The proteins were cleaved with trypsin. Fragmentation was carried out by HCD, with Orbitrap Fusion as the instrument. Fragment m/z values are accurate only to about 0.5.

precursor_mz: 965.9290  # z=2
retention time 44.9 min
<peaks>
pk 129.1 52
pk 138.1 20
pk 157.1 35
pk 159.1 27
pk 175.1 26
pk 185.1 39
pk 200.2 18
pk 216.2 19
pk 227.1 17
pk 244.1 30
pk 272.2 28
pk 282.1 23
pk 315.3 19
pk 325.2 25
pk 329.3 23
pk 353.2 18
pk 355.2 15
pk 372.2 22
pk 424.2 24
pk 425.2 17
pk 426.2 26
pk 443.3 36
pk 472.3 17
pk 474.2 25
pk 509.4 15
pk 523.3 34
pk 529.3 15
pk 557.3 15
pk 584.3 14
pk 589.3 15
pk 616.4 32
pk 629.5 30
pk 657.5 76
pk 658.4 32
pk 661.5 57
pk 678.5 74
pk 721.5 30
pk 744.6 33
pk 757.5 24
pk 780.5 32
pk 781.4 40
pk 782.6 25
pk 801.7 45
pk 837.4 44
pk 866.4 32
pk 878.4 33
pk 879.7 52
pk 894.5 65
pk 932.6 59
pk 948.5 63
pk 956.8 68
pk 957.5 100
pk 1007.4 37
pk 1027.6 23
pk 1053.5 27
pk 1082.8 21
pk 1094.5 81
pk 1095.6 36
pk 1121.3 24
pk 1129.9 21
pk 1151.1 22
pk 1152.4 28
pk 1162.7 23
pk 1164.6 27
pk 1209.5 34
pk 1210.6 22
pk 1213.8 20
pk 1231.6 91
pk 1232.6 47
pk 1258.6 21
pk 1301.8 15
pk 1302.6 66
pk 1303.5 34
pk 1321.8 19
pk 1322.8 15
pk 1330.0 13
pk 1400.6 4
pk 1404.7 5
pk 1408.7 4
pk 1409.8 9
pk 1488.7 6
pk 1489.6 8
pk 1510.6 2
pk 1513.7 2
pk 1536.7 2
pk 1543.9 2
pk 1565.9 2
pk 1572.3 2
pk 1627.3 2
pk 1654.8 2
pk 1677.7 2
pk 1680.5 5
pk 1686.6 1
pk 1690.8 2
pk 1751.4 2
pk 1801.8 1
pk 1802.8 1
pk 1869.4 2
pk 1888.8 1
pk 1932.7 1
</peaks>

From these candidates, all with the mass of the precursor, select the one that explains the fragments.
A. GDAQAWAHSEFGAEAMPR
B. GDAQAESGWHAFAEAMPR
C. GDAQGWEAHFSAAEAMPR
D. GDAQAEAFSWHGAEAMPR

Answer: A
For the b and y ions, the match counts are 19 for A, 12 for B, 11 for C and 12 for D.

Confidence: near certain, 99%
Fragment annotation:
157.1,y1-H2O
159.1,immonium W
175.1,y1
216.2,a3
227.1,b3-NH3
244.1,b3
272.2,y2
355.2,b4-NH3
372.2,b4
426.2,b5-NH3
443.3,b5
474.2,y4
616.4,y11++
629.5,b12++ or b6
780.5,y14++
837.4,b8
878.4,y8
956.8,prec-H2O++
1007.4,y9
1053.5,b10
1094.5,y10
1095.6,y10 iso1
1231.6,y11
1232.6,y11 iso1
1302.6,y12
1303.5,y12 iso1
1488.7,y13
1510.6,b15-H2O